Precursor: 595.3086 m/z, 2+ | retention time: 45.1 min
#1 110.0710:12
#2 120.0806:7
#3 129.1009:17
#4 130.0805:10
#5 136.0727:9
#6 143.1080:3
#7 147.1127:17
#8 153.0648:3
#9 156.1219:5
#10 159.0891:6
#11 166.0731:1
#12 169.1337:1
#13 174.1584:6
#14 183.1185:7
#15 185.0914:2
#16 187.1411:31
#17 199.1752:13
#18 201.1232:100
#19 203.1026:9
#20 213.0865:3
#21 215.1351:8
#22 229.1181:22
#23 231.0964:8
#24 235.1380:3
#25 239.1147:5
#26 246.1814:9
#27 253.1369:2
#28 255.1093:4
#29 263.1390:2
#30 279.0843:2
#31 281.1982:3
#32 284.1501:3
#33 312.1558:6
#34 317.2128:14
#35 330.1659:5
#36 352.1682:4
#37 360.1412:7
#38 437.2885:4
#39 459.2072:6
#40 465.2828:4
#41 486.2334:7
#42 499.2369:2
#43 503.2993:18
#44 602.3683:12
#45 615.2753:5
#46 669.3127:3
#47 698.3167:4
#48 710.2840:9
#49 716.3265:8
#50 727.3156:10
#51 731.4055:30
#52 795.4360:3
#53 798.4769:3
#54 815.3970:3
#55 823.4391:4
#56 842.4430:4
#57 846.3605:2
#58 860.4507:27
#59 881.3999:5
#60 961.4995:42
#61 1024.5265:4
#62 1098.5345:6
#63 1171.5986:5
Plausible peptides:
* DLTEEVWAVK 99%
Modified residues: none; Chemical formula: C54H84N12O18; Monoisotopic mass: 1188.6027 Da; Mass error: -0.0 ppm; Bonds covered: 7 of 9; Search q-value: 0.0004; Precursor neutral mass: 1188.603 Da
Labelled peaks: y1-H2O = 129.10, y1 = 147.11, W immonium = 159.09, a2 = 201.12, internal-TE-CO = 203.10, internal-TE-H2O = 213.09, b2 = 229.12, internal-TE = 231.10, y2 = 246.18, b3-H2O = 312.16, b3 = 330.17, internal-TEE = 360.14, b4 = 459.21, internal-EVWA = 486.23, y4 = 503.30, y5 = 602.37, b6-H2O = 669.31, y6 = 731.41, y7-H2O = 842.44, y7 = 860.45, y8 = 961.50

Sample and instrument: Protease: trypsin.